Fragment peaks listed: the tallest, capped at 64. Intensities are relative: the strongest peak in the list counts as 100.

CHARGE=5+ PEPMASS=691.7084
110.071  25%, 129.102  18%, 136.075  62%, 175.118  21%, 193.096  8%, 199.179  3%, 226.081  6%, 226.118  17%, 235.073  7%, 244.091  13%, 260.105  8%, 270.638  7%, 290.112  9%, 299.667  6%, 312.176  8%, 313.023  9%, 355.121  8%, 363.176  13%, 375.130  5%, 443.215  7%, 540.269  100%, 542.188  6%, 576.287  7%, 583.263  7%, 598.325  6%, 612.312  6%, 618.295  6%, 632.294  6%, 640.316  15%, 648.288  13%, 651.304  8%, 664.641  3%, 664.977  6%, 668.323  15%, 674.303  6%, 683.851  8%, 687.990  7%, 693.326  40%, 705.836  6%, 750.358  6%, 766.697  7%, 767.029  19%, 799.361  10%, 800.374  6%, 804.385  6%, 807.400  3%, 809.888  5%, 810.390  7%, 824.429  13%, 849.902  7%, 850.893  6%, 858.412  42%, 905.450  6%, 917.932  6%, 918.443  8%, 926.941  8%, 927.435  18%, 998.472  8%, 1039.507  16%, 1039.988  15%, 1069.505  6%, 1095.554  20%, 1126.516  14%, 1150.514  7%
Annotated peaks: 175.12 [y1 +R]; 312.18 [y2 +H]; 443.22 [y3 +M]; 540.27 [y4 +P]; 270.64 [y4++]; 668.32 [y5 +Q]; 799.36 [y6 +M]; 927.44 [y7 +Q]; 998.47 [y8 +A]; 1069.51 [y9 +A]; 1126.52 [y10 +G]; 632.29 [y11++ +H]; 809.89 [y15++]; 858.41 [y16++ +P]; 926.94 [y17++ +H]; 618.30 [y17+++]; 1039.51 [y19++ +PQ]; 693.33 [y19+++]; 766.70 [y21+++ +GY]; 804.39 [y22+++ +L]; 542.19 [b5]; 651.30 [y5-NH3]; 849.90 [y16-NH3++]; 918.44 [y17-NH3++]; 290.11 [b3-H2O]; 226.12 [internal PQ]; 235.07 [internal SM[+15.9949]]; 244.09 [internal QD]; 260.11 [internal MQ]; 363.18 [internal PQH]; 375.13 [internal MQD]; 110.07 [immonium H]; 136.08 [immonium Y]; 767.03 [y21+++ isotope]; 810.39 [y15++ isotope]
Putative peptide: GSYSM[+15.9949]MQDQLGYPQHPGLNAHGAAQMQPMHR
Probability: 90%
Other possibilities: GSYSMM[+15.9949]QDQLGYPQHPGLNAHGAAQMQPMHR (10%)
Modifications: oxidation on M5; Precursor error: -4.8 ppm; Bonds covered: 18 of 30

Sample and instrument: The biological material was derived from Homo sapiens. The peptide ions were fragmented by HCD.